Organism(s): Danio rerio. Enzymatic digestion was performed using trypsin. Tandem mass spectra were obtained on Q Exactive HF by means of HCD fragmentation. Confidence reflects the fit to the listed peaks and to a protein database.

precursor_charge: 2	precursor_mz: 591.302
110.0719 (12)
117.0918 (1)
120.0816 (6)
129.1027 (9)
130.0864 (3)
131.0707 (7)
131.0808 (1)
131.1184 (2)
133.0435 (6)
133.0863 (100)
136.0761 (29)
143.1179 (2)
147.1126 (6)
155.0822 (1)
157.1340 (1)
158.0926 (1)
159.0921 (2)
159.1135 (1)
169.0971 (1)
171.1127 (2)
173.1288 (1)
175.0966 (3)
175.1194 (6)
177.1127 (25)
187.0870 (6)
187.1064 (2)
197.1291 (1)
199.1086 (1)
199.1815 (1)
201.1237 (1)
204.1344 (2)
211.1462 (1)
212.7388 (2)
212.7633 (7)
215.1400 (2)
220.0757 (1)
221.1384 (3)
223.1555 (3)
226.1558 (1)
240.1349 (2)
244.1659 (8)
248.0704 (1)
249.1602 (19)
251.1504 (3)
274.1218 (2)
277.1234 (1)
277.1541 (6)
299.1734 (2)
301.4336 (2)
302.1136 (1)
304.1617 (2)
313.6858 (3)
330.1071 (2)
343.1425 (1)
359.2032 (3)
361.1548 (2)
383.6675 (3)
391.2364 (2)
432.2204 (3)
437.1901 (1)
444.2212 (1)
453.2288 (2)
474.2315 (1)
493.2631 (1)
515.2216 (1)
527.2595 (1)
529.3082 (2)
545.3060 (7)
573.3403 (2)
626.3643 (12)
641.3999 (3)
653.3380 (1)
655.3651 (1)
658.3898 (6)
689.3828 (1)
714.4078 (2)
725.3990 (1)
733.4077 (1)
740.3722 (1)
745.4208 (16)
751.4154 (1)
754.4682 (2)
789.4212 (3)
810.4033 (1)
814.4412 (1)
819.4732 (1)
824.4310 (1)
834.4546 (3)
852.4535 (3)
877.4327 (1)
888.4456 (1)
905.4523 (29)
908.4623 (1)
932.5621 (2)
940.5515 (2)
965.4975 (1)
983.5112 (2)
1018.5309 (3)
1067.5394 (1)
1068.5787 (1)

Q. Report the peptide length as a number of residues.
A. 9 residues long.

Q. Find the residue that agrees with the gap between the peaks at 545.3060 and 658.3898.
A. For a gap of 113.0838, the match is leucine or isoleucine (L/I), with residue mass 113.0841.

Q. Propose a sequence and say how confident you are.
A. YLC[+57.0215]SLLQER
Chance of being right: 0.99
Not ruled out: nothing close

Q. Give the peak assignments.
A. 133.0435 imm. C(cam) | 136.0761 imm. Y | 158.0926 y1-NH3 | 175.1194 y1 | 249.1602 a2 | 277.1541 b2 | 304.1617 y2 | 343.1425 int. LC[+57.0215]S-H2O | 361.1548 int. LC[+57.0215]S | 432.2204 y3 | 437.1901 b3 | 444.2212 y7-H2O++ | 453.2288 y7++ | 545.3060 y4 | 658.3898 y5 | 745.4208 y6 | 905.4523 y7 | 1018.5309 y8

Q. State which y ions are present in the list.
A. y1, y2, y3, y4, y5, y6, y7 and y8.

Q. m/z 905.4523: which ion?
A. Assignment for m/z 905.4523: y7, i.e. the last 7 residues (CSLLQER), charge 1+.

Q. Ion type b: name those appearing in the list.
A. b2 and b3.